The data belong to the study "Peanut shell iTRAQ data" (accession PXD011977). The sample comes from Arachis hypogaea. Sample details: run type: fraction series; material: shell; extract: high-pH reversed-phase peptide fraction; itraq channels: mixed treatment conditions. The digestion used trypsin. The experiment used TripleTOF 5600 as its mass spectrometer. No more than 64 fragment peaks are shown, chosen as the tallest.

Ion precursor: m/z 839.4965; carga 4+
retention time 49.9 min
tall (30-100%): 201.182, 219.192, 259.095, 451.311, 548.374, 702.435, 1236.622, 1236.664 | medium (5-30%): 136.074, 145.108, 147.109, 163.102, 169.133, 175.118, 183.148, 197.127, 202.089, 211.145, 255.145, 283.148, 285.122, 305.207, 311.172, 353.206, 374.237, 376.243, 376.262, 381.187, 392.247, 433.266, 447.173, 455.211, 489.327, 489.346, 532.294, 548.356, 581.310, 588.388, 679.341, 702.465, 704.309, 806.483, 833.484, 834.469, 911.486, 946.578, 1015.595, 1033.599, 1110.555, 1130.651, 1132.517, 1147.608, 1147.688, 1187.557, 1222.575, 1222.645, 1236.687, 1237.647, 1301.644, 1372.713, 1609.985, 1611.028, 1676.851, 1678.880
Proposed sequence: [+304.2054]-ALVNMISNPVNSTVPIAAEVFK[+304.2054]K[+304.2054] (confidence 0.90)
Modified residues: an iTRAQ 8-plex tag on the N-terminus, an iTRAQ 8-plex tag on K22 and an iTRAQ 8-plex tag on K23
Formula: C131[13C]21H256N37[15N]3O41S
Error: +1.7 ppm
Share of listed intensity explained: 20%
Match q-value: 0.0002
Observed mass: 3353.957 Da
Peak annotations: y1 = 451.311 | y9 = 1611.028 | b1 = 376.243 | b2 = 489.327 | b3 = 588.388 | b4 = 702.435 | b5 = 833.484 | b6 = 946.578 | b7 = 1033.599 | b7-H2O = 1015.595